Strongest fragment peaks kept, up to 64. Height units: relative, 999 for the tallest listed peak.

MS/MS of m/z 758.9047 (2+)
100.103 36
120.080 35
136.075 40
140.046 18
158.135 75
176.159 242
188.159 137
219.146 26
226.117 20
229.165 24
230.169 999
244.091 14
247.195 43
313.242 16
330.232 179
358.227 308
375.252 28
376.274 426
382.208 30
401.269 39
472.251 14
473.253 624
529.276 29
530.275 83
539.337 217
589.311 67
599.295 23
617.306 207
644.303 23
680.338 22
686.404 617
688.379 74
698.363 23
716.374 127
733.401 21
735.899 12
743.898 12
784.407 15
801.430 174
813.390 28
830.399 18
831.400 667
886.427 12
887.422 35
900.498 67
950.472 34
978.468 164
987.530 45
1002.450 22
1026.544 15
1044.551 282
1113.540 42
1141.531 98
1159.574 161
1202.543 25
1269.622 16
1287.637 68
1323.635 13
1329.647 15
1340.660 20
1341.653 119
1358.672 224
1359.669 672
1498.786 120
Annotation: 230.169 (tag ion) | 831.400 (b6) | 473.253 (b2) | 686.404 (y3) | 376.274 (y1) | 358.227 (b1) | 1044.551 (y7) | 539.337 (y2) | 617.306 (b4) | 330.232 (a1) | 801.430 (y4) | 978.468 (b7) | 1159.574 (y8) | 716.374 (b5) | 1141.531 (b8) | 530.275 (b3) | 688.379 (a5) | 900.498 (y5) | 589.311 (a4) | 987.530 (y6) | 1113.540 (a8) | 136.075 (immonium Y) | 120.080 (immonium F) | 950.472 (a7) | 813.390 (b6-H2O) | 698.363 (b5-H2O) | 599.295 (b4-H2O) | 1026.544 (y7-H2O) | 784.407 (y4-NH3)
Call: [TMT6plex]-QDGSVDFYK[TMT6plex] (prob. 0.99)
Formula: C63[13C]8H107N13[15N]2O21; Matched intensity: 72%; Protein match: Fibrinogen C-terminal domain-containing protein (NEMVEDRAFT_v1g123220, A7SLX6); Location: 19-27

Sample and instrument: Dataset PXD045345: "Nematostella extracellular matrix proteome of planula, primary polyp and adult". Source organism: Nematostella vectensis. Experimental condition: material: decellularized mesoglea (extracellular matrix). The digest was prepared with trypsin. Instrument of acquisition: Q Exactive.